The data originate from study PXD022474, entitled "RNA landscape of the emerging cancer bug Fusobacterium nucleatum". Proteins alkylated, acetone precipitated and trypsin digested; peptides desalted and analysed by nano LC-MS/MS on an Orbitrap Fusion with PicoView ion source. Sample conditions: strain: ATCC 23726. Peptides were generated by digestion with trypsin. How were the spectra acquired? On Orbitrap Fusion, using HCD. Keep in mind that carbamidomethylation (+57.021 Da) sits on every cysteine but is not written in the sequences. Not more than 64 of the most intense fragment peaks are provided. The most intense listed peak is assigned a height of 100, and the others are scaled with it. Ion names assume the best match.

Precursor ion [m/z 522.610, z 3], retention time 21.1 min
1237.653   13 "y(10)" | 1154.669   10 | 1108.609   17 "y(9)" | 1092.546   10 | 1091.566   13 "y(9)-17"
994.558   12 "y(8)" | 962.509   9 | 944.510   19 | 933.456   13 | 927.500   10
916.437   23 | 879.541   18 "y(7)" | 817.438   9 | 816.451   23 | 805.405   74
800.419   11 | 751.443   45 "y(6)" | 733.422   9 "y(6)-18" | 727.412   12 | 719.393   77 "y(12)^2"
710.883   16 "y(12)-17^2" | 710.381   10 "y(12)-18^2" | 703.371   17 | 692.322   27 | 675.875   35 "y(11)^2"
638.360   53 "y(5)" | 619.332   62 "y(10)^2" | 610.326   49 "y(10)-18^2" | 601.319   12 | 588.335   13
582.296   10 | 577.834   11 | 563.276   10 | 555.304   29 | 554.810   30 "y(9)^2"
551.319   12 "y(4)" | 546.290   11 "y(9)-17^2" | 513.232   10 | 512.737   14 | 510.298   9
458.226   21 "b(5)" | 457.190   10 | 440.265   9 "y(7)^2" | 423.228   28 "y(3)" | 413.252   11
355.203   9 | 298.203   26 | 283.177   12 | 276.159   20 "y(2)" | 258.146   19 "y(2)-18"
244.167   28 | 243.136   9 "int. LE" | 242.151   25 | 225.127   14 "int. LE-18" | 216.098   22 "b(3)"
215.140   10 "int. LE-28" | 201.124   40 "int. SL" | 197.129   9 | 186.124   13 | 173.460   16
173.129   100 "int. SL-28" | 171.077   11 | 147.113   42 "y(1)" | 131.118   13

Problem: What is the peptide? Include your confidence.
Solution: {"GASLENDKISKFEK": 0.99}

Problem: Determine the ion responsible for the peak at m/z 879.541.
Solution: m/z: 879.541 | Ion: y(7) | Description: the last 7 residues (KISKFEK), charge 1+

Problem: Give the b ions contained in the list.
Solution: b3 and b5.

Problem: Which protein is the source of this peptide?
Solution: Fructose-1,6-bisphosphatase (glpX, D5RCD7), residues 250 to 263.

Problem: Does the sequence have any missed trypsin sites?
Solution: Missed after K8 and K11; count 2.